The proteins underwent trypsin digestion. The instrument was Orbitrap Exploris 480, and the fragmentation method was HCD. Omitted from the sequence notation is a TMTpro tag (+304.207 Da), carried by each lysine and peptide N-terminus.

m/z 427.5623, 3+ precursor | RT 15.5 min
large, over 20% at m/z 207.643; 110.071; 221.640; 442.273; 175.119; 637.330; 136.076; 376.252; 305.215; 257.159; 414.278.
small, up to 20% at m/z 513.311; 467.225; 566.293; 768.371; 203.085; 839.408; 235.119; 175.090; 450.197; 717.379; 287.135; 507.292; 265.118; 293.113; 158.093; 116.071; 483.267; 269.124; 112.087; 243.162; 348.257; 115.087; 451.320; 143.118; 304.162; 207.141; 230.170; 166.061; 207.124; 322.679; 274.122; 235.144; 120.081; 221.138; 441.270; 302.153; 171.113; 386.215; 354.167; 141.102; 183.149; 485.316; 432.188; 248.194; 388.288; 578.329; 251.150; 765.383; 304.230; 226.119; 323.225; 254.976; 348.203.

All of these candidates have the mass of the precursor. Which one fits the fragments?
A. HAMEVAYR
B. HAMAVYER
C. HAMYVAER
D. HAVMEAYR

Option B.

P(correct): 99%
Fragment matches: 175.119 -> y1+; 304.162 -> y2+; 467.225 -> y3+; 566.293 -> y4+; 637.330 -> y5+; 768.371 -> y6+; 839.408 -> y7+; 442.273 -> b1+; 221.640 -> b1++; 513.311 -> b2+; 257.159 -> b2++; 322.679 -> b3++; 158.093 -> y1-NH3+; 287.135 -> y2-NH3+; 450.197 -> y3-NH3+; 414.278 -> a1+; 485.316 -> a2+; 143.118 -> AV-CO internal; 171.113 -> AV internal; 175.090 -> AM-CO internal; 203.085 -> AM internal; 265.118 -> YE-CO internal; 274.122 -> AMA internal; 293.113 -> YE internal; 302.153 -> MAV internal; 110.071 -> Imm-H; 112.087 -> Imm-R-NH3; 136.076 -> Imm-Y; 305.215 -> cleaved tag